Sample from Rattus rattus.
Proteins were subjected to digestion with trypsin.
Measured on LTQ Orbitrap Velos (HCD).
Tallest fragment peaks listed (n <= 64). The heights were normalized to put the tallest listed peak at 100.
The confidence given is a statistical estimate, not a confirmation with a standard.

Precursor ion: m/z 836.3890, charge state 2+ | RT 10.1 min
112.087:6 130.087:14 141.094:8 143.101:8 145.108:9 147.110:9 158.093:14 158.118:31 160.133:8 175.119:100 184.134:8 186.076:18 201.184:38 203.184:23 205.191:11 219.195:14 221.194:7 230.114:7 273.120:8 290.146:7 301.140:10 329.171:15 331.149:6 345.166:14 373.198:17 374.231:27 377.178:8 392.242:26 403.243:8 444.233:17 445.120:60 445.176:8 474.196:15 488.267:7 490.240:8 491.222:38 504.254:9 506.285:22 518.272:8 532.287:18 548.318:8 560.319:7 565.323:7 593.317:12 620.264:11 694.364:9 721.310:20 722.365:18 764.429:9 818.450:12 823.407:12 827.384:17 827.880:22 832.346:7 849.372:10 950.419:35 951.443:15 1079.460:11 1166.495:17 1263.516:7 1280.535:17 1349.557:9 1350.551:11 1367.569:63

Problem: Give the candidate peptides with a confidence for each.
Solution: (itraq8)-SNSETQTENSDR
Confidence: 99%
Also possible: n/a

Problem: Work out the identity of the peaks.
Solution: y1 175.119; y2 290.146; y3 377.178; y4 491.222; y5 620.264; y6 721.310; y7 849.372; y8 950.419; y9 1079.460; y10 1166.495; y11 1280.535; b1 392.242; b2 506.285; b3 593.317; b4 722.365; b5 823.407; y1-NH3 158.093; y2-NH3 273.120; y4-NH3 474.196; y7-NH3 832.346; y11-NH3 1263.516; a3 565.323; a4 694.364; precursor-H2O++ 827.384; precursor-NH3++ 827.880; TQ internal 230.114; R-NH3 immonium 112.087

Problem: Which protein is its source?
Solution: inositol-1,4-bisphosphate 1-phosphatase (Inpp1, A0ABK0LV86, Rattus norvegicus), residues 287 to 298.

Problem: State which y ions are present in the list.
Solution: y1, y2, y3, y4, y5, y6, y7, y8, y9, y10 and y11.

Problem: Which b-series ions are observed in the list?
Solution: b1, b2, b3, b4 and b5.

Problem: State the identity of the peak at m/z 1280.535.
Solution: m/z 1280.535 is labelled y11, which refers to the last 11 residues (NSETQTENSDR), charge 1+.